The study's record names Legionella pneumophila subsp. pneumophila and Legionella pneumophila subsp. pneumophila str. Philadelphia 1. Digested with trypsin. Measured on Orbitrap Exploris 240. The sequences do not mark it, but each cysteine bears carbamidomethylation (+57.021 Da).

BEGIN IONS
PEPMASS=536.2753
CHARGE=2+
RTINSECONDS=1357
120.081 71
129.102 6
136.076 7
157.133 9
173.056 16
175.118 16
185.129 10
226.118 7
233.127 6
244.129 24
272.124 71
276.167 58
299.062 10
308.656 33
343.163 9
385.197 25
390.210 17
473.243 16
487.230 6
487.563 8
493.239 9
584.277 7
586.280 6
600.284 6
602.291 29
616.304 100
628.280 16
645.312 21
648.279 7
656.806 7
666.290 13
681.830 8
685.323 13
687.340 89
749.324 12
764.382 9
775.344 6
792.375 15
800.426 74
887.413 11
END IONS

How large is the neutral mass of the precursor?
Taking the proton mass 1.00728 off the m/z and then multiplying by 2 gives 1070.536 Da.

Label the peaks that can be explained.
175.118 (y1 +R), 276.167 (y2 +T), 616.304 (y5 +PQD), 308.656 (y5++), 687.340 (y6 +A), 800.426 (y7 +I), 173.056 (b2 +DG), 272.124 (b3 +V), 244.129 (a3), 157.133 (int(IA-CO)), 185.129 (int(IA)), 226.118 (int(PQ))

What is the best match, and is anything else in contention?
DGVIAPQDTR [99%]

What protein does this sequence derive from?
Propionyl CoA carboxylase beta subunit (lpg1827, Q5ZUH1, Legionella pneumophila), residues 501 to 510.

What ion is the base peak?
m/z 616.304: y5, the last 5 residues (PQDTR), charge 1+.

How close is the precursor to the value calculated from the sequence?
With a calculated m/z of 536.2751, the error comes to +0.4 ppm.